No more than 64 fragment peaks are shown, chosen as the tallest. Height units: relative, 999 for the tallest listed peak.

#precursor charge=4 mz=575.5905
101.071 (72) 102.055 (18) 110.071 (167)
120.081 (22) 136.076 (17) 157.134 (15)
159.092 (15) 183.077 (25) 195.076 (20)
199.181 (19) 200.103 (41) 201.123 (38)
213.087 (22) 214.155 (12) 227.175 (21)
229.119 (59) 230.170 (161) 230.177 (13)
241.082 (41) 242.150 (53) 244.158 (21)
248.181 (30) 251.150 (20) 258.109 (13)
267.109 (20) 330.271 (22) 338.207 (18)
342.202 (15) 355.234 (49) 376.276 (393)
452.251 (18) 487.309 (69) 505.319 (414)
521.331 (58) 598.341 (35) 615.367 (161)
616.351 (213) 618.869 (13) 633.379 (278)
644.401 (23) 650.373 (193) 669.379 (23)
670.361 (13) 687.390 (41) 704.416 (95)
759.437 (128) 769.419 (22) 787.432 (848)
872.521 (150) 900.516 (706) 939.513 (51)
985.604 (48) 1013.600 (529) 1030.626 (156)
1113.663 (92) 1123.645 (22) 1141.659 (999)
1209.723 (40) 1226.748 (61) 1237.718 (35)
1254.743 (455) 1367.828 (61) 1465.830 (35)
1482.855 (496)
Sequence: K[TMT6plex]YEHLLQLLDLAQEK[TMT6plex]
Chance of being right: 0.98
PTMs: a TMT 6/10/11-plex tag on K1 and a TMT 6/10/11-plex tag on K15
Chemical formula: C100[13C]8H177N23[15N]2O29
Monoisotopic mass: 2298.3353 Da
Matched intensity: 93%
Backbone bonds with an ion: 13 of 14
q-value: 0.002
Protein: Periplakin (PPL, O60437)
Organism: Homo sapiens
Neutral mass: 2298.333 Da
Residues whose order the peaks leave open: K1-Y2
What each peak is: 101.071 = Q immonium, 102.055 = E immonium, 110.071 = H immonium, 136.076 = Y immonium, 199.181 = internal LL-CO, 200.103 = internal AQ, 201.123 = internal LD-CO, 214.155 = internal LQ-CO, 227.175 = internal LL, 229.119 = internal LD, 230.170 = tag ion, 242.150 = internal LQ, 244.158 = y2-H2O 2+, 251.150 = internal HL, 258.109 = internal QE, 267.109 = internal EH, 330.271 = a1, 342.202 = internal LLD, 355.234 = internal LLQ, 376.276 = y1, 487.309 = y2-H2O, 505.319 = y2, 521.331 = b2, 615.367 = y3-H2O, 616.351 = y3-NH3, 618.869 = b8-H2O 2+, 633.379 = y3, 650.373 = b3, 687.390 = y4-NH3, 704.416 = y4, 759.437 = a4, 769.419 = b4-H2O, 787.432 = b4, 872.521 = a5, 900.516 = b5, 985.604 = a6, 1013.600 = b6, 1113.663 = a7, 1123.645 = b7-H2O, 1141.659 = b7, 1226.748 = a8, 1237.718 = b8-NH3, 1254.743 = b8, 1367.828 = b9, 1465.830 = b10-NH3, 1482.855 = b10

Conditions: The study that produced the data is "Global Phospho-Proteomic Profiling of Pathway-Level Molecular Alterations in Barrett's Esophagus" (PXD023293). The sample comes from Homo sapiens. Sample details: material: esophageal biopsy; multiplexed: Barrett's esophagus, paired adjacent normal and non-Barrett's control biopsies. Enzyme: trypsin. Instrument used: Q Exactive HF-X. Fragments with a clear isotope pattern were recalculated as singly charged ions.